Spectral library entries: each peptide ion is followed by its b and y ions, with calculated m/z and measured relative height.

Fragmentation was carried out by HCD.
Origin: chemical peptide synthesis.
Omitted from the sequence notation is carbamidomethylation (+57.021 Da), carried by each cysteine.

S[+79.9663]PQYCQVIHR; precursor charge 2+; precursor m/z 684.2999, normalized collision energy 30
1. 975.483 [100] "y7"
2. 600.801 [45] "y9++"
3. 812.420 [31] "y6"
4. 312.178 [18] "y2"
5. 175.119 [17] "y1"
6. 425.262 [15] "y3"
7. 393.117 [10] "b3"
8. 652.389 [9] "y5"
9. 488.245 [7] "y7++"
10. 524.330 [7] "y4"
11. 552.274 [6] "y8++"
12. 1103.542 [6] "y8"
13. 265.058 [2] "b2"
14. 556.180 [1] "b4"
15. 1193.481 [1] "b9"

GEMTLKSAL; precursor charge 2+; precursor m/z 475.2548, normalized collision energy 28
1. 632.398 [100] "y6"
2. 187.071 [83] "b2"
3. 763.438 [74] "y7"
4. 531.350 [58] "y5"
5. 418.266 [48] "y4"
6. 132.102 [40] "y1"
7. 382.223 [17] "y7++"
8. 818.408 [15] "b8"
9. 419.159 [11] "b4"
10. 747.371 [11] "b7"
11. 318.112 [9] "b3"
12. 203.139 [8] "y2"
13. 290.171 [4] "y3"
14. 532.244 [4] "b5"
15. 316.703 [2] "y6++"

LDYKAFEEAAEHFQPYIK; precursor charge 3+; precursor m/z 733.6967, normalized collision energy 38
1. 520.313 [100] "y4"
2. 147.113 [72] "y1"
3. 260.197 [58] "y2"
4. 229.118 [43] "b2"
5. 591.314 [27] "b5"
6. 795.440 [27] "y6"
7. 932.499 [23] "y7"
8. 840.389 [19] "b14++"
9. 423.260 [15] "y3"
10. 1132.579 [13] "y9"
11. 466.753 [12] "y7++"
12. 702.825 [12] "b12++"
13. 1203.616 [12] "y10"
14. 776.359 [11] "b13++"
15. 1061.542 [11] "y8"
16. 738.382 [9] "b6"
17. 804.888 [9] "y13++"
18. 867.425 [9] "b7"
19. 602.311 [8] "y10++"
20. 996.467 [8] "b8"
21. 392.182 [7] "b3"
22. 648.372 [6] "y5"
23. 666.833 [4] "y11++"
24. 731.354 [4] "y12++"
25. 1267.584 [4] "b11"
26. 1332.658 [4] "y11"
27. 566.793 [3] "y9++"
28. 1067.504 [3] "b9"
29. 1138.542 [3] "b10"
30. 434.216 [2] "b7++"
31. 498.737 [2] "b8++"
32. 904.454 [2] "y15++"

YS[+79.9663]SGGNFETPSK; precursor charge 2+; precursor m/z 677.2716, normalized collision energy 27
1. 331.198 [100] "y3"
2. 936.442 [46] "y9"
3. 432.245 [42] "y4"
4. 1023.474 [38] "y10"
5. 708.356 [25] "y6"
6. 561.288 [23] "y5"
7. 331.069 [19] "b2"
8. 879.421 [15] "y8"
9. 822.399 [13] "y7"
10. 1190.473 [11] "y11"
11. 147.113 [10] "y1"
12. 234.145 [8] "y2"
13. 468.725 [2] "y9++"

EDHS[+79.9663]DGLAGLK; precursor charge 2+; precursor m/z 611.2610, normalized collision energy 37
1. 147.113 [100] "y1"
2. 317.218 [34] "y3"
3. 489.226 [19] "y9++"
4. 388.255 [18] "y4"
5. 260.197 [15] "y2"
6. 558.361 [15] "y6"
7. 382.136 [11] "b3"
8. 673.388 [8] "y7"
9. 834.267 [8] "b7"

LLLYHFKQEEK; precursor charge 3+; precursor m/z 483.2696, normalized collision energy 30
1. 611.317 [100] "y9++"
2. 473.243 [68] "y7++"
3. 667.859 [58] "y10++"
4. 554.775 [44] "y8++"
5. 227.175 [30] "b2"
6. 808.420 [28] "y6"
7. 945.479 [16] "y7"
8. 276.155 [14] "y2"
9. 661.352 [14] "y5"
10. 147.113 [12] "y1"
11. 533.257 [8] "y4"
12. 405.198 [4] "y3"
13. 1108.542 [4] "y8"
14. 404.714 [2] "y6++"

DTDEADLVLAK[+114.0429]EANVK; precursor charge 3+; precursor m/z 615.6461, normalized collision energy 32
1. 986.563 [100] "y8"
2. 873.479 [87] "y7"
3. 217.082 [46] "b2"
4. 802.442 [45] "y6"
5. 560.304 [34] "y5"
6. 1085.631 [32] "y9"
7. 431.261 [22] "y4"
8. 493.785 [20] "y8++"
9. 437.243 [17] "y7++"
10. 147.113 [14] "y1"
11. 360.224 [13] "y3"
12. 332.109 [11] "b3"
13. 401.725 [10] "y6++"
14. 647.216 [9] "b6"
15. 760.300 [9] "b7"
16. 246.181 [8] "y2"
17. 543.319 [8] "y9++"
18. 1198.715 [8] "y10"
19. 461.151 [6] "b4"
20. 1313.742 [5] "y11"
21. 532.189 [4] "b5"
22. 692.893 [4] "y12++"
23. 859.368 [4] "b8"
24. 599.861 [3] "y10++"
25. 757.415 [3] "y13++"
26. 814.928 [3] "y14++"
27. 657.375 [2] "y11++"
28. 1384.779 [2] "y12"